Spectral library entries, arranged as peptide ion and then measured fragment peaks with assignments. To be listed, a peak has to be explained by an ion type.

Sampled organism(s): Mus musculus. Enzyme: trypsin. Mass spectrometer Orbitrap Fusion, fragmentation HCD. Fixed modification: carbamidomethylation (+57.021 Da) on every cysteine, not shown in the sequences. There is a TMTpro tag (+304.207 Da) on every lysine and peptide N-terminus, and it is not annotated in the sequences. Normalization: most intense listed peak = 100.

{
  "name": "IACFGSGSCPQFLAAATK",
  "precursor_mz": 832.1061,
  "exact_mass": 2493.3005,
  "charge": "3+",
  "moz": [120.08,226.12,305.22,373.19,418.30,451.32,489.34,552.37,623.41,649.37,694.44,765.48,796.44,853.46,878.57,940.49,997.52,1066.53,1084.55,1216.58,1226.57,1244.58],
  "intensity": [26,38,17,15,23,100,11,37,35,16,33,33,15,10,12,13,10,15,18,17,15,46],
  "annotation": ["immonium F","int. PQ","tag ion","int. PQF","b1+","y1+","b2+","y2+","y3+","b3+","y4+","y5+","b4+","b5+","y6+","b6+","b7+","b8-H2O+","b8+","a9+","b9-H2O+","b9+"]
}
Estimated probability: 99%